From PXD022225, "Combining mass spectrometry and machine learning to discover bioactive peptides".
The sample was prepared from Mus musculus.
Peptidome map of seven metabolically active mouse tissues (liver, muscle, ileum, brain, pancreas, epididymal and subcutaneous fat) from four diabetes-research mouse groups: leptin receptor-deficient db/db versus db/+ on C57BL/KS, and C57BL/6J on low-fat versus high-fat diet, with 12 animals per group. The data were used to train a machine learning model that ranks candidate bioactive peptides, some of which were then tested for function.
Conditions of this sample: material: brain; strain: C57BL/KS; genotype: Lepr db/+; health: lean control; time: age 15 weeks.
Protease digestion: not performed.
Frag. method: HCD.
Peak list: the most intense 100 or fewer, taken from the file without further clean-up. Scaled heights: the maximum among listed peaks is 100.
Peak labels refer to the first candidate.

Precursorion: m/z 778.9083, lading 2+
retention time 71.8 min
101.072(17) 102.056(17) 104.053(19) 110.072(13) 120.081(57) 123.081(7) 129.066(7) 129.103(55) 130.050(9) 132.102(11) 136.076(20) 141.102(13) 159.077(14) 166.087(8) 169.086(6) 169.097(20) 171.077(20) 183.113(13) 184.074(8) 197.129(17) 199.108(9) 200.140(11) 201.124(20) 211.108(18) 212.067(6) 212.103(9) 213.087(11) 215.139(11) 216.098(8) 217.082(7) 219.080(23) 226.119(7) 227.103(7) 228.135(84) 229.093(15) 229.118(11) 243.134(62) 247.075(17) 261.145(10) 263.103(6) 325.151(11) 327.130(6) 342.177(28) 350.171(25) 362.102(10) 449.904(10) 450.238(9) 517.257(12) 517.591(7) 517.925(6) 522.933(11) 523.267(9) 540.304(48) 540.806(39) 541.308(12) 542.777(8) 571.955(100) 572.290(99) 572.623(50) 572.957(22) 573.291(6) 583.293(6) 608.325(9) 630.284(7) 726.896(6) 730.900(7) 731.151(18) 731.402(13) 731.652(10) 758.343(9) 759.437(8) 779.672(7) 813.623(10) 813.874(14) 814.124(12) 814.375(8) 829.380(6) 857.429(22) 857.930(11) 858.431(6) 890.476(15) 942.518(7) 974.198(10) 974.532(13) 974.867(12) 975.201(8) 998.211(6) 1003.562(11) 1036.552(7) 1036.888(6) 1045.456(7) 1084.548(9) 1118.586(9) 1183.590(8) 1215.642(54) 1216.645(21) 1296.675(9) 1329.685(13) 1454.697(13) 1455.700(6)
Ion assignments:
132.102 → y1+
261.145 → y2+
759.437 → y6+
890.476 → y7+
1003.562 → y8+
1118.586 → y9+
1215.642 → y10+
608.325 → y10++
1329.685 → y11+
228.135 → b2+
342.177 → b3+
1183.590 → b10+
1296.675 → b11+
243.134 → y2-H2O+
211.108 → b2-NH3+
325.151 → b3-NH3+
583.293 → b10-H2O++
200.140 → a2+
327.130 → internal NPD
517.257 → internal MRQT
101.072 → imm Q
102.056 → imm E
104.053 → imm M
1216.645 → y10+ isotope
Sequence: LNNPDIMRQTLEL
Certainty: 50%
Other candidates: LNNPDIMRQTLEI (confidence 50%)
The sequence fits with Ile and with Leu.
Measured neutral mass: 1555.802 Da